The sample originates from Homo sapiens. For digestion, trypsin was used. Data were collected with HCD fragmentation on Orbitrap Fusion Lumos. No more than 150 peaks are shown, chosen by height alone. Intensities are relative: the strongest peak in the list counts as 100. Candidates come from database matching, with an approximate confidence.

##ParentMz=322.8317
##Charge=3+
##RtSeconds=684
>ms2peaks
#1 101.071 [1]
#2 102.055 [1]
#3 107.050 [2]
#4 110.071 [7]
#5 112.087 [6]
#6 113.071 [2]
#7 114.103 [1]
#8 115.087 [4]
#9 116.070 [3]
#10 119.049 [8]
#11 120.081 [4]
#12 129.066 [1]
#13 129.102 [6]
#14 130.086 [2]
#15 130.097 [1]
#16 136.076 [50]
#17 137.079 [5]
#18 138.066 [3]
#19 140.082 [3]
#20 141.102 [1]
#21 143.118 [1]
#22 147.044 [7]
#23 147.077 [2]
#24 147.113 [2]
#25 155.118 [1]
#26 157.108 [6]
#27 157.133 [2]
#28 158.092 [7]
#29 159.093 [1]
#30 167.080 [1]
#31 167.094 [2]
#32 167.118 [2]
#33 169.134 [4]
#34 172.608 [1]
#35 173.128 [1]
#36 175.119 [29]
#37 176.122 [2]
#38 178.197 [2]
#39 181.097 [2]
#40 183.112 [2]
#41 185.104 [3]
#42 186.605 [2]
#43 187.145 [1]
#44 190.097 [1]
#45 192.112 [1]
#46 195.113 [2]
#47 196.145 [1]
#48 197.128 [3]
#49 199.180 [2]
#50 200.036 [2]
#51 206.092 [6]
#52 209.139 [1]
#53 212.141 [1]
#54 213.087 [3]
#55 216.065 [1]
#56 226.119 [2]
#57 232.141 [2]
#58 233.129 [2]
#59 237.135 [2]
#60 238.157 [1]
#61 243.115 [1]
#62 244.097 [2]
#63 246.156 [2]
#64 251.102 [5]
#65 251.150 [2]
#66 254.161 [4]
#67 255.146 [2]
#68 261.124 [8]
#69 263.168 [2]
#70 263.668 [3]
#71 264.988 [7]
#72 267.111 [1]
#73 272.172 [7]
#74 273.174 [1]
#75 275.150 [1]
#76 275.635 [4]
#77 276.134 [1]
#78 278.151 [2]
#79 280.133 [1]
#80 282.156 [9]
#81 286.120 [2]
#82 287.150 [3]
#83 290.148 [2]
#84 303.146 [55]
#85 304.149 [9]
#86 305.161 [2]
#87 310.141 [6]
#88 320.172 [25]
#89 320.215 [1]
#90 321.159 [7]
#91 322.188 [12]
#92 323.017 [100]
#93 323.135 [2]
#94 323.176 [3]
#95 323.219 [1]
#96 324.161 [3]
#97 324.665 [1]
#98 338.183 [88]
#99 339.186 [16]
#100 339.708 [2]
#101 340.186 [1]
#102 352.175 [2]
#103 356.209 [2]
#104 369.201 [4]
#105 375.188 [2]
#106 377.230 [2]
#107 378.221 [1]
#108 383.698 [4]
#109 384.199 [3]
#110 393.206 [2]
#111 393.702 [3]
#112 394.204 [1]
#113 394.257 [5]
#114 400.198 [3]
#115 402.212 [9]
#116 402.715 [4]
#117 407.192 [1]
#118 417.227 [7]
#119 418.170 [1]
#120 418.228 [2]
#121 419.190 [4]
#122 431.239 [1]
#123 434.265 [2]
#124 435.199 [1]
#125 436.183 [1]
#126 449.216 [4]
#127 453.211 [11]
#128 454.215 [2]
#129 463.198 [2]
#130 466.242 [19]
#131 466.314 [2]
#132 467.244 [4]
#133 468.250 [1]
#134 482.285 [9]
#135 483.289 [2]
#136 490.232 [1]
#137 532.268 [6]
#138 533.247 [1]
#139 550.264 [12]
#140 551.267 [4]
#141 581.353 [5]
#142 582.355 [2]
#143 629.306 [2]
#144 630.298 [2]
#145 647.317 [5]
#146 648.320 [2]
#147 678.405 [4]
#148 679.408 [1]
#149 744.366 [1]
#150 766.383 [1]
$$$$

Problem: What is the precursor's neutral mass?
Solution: 965.473 Da, from (m/z − 1.00728) × 3.

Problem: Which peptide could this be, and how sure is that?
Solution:
  YRPPDYR, probability 99%

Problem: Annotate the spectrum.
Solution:
- imm R-NH3, 112.09
- imm Y, 136.08
- imm Y iso1, 137.08
- y1-H2O, 157.11
- y1-NH3, 158.09
- int PP-CO, 167.12
- y1, 175.12
- y1 iso1, 176.12
- int PP, 195.11
- int PD, 213.09
- int RP, 254.16
- y4^2, 275.64
- y4^2 iso1, 276.13
- b2-NH3, 303.15
- b2-NH3 iso1, 304.15
- int PPD, 310.14
- b2, 320.17
- y2-NH3, 321.16
- y2, 338.18
- y2 iso1, 339.19
- y2 iso2, 340.19
- y6-H2O^2, 393.21
- y6-NH3^2, 393.70
- y6-NH3^2 iso1, 394.20
- b3-NH3, 400.20
- y6^2, 402.21
- y6^2 iso1, 402.72
- b3, 417.23
- b3 iso1, 418.23
- y3-H2O, 435.20
- y3-NH3, 436.18
- y3, 453.21
- y3 iso1, 454.22
- int RPPD, 466.24
- int RPPD iso1, 467.24
- int RPPD iso2, 468.25
- y4, 550.26
- y4 iso1, 551.27
- b5, 629.31
- y5, 647.32
- y5 iso1, 648.32

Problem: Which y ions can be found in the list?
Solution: y1, y2, y3, y4, y5 and y6.

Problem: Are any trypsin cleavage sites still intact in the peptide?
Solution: Missed cleavages: none.

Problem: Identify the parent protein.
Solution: Insulin-like growth factor 1 receptor (IGF1R, P08069), residues 512 to 518.

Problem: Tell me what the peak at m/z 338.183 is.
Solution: m/z 338.183 is assigned as y2, that is, the last 2 residues (YR), charge 1+.